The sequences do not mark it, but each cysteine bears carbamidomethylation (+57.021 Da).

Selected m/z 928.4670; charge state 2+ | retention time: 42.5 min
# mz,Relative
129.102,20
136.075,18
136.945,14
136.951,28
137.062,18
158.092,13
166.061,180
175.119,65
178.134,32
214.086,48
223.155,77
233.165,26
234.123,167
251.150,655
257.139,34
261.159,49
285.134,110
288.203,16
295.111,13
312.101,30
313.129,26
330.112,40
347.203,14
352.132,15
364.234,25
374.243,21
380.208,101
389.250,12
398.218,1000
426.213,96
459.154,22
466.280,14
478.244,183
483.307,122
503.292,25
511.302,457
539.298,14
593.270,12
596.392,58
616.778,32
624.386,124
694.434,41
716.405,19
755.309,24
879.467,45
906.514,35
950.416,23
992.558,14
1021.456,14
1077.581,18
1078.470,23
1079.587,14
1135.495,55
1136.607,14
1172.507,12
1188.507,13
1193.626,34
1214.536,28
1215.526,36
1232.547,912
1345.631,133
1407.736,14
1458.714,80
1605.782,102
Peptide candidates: {"IHFIIPGGAGGGWDMTAR": "99%"}
Intensity explained: 81% | Bond coverage: 13 of 17 | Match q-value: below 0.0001 | Source protein: Exported protein (VSAL_I2192, B6EIK7) | Species: Aliivibrio salmonicida | Precursor neutral mass: 1854.919 Da | Residues the ladder does not order: I1-H2, T16-A17
Fragment ions:
175.12  y1
347.20  y3
478.24  y4
593.27  y5
950.42  y9
1021.46  y10
1078.47  y11
1135.50  y12
1232.55  y13
616.78  y13^2
1345.63  y14
1458.71  y15
1605.78  y16
251.15  b2
398.22  b3
511.30  b4
624.39  b5
906.51  b9
1077.58  b12
539.30  b12^2
158.09  y1-17
1214.54  y13-18
1215.53  y13-17
380.21  b3-18
223.16  a2
483.31  a4
596.39  a5
233.17  internal FI-28
257.14  internal HF-28
261.16  internal FI
285.13  internal HF
374.24  internal FII

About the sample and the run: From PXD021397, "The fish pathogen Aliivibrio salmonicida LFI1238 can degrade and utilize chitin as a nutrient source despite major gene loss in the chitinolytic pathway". The biological source of the sample is Aliivibrio salmonicida LFI1238. Digested with trypsin. Mass spectrometer Q Exactive, fragmentation HCD.